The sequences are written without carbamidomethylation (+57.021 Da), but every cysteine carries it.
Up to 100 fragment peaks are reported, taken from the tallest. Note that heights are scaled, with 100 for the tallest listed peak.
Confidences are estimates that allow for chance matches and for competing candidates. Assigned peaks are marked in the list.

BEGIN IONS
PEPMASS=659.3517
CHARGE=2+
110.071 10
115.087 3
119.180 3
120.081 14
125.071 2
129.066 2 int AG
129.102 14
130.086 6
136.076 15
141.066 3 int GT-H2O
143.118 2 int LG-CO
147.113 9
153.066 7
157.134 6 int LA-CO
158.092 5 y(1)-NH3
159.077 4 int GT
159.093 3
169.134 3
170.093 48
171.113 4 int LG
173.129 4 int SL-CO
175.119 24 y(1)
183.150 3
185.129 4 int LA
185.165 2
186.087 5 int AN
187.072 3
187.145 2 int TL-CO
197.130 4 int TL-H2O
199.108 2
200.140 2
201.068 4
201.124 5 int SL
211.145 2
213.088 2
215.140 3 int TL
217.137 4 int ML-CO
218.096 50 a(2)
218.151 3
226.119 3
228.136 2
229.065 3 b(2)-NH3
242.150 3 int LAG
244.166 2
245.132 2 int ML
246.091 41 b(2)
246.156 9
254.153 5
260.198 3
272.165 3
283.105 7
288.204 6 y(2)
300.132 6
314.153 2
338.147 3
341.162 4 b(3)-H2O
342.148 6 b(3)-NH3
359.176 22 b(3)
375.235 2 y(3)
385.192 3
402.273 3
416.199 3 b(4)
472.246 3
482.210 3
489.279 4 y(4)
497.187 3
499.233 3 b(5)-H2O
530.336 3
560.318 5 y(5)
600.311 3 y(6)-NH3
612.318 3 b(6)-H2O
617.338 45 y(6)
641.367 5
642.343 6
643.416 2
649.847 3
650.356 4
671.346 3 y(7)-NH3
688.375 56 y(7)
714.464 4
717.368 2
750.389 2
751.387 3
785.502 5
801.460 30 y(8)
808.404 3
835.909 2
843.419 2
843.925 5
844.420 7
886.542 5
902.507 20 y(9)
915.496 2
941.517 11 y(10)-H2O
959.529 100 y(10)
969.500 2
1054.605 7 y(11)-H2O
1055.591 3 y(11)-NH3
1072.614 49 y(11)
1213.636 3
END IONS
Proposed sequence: NMLGTLAGANSLR
Confidence: 99%
Modified residues: none
Chemical formula: C54H96N18O18S
Calculated monoisotopic mass: 1316.6871 Da
Error: +1.3 ppm
Bond coverage: 11 of 12
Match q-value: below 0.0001
From protein: Plakophilin-1 (PKP1, Q13835)
Protein positions: 729-741
Protein's organism: Homo sapiens
Neutral mass: 1316.689 Da

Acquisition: The sample was sourced from Homo sapiens. Sample conditions: material: integrin adhesion complexes from keratinocytes; time: 72 h culture; extract: DTBP-crosslinked integrin adhesion complex isolation, in-gel trypsin digestion. Protease for the digest: trypsin. Instrument used: Q Exactive HF.